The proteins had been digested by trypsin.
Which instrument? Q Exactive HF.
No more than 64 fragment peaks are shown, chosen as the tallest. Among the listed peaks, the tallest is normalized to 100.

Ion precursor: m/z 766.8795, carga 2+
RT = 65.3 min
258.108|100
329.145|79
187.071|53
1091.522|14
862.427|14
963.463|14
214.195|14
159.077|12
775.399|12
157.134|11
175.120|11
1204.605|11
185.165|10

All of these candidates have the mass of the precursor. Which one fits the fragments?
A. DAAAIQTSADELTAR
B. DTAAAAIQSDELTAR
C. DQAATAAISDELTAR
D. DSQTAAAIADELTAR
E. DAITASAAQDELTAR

The answer is A.

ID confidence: 99%
Peak assignments:
- 258.108: b3
- 329.145: b4
- 187.071: b2
- 1091.522: y10
- 862.427: y8
- 963.463: y9
- 159.077: a2
- 775.399: y7
- 175.120: y1
- 1204.605: y11